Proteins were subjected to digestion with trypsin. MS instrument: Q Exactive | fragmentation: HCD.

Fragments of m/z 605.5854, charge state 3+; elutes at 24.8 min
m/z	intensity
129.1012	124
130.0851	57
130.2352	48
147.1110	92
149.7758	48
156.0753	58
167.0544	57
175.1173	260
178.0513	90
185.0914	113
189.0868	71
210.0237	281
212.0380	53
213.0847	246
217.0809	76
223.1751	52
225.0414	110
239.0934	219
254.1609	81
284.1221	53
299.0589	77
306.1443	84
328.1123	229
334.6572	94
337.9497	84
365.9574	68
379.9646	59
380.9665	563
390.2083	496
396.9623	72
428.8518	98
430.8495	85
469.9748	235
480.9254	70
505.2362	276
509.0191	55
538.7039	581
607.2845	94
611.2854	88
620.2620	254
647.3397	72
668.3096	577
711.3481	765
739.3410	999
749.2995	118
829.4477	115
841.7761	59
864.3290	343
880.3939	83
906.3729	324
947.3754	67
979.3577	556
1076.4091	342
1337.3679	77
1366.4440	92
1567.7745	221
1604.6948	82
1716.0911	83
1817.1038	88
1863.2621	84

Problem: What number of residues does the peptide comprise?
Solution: Number of residues: 18.

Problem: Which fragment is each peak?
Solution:
- y1, 175.1173
- PD-CO internal, 185.0914
- PD internal, 213.0847
- b2, 254.1609
- APD internal, 284.1221
- b6^2, 306.1443
- PDD internal, 328.1123
- b7^2, 334.6572
- y4, 390.2083
- y5, 505.2362
- y10^2, 538.7039
- b6, 611.2854
- y6, 620.2620
- b7, 668.3096
- a8, 711.3481
- b8, 739.3410
- y7, 749.2995
- y8, 864.3290
- y9, 979.3577
- y10, 1076.4091

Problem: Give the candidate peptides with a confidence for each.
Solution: RPGANDGAPDDEDDGASR (prob. 99%)

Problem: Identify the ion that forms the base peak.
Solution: The peak at m/z 739.3410 is the ion b8, which here means the first 8 residues (RPGANDGA), charge 1+.

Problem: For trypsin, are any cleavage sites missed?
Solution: No.

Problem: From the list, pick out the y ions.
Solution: y1, y4, y5, y6, y7, y8, y9 and y10.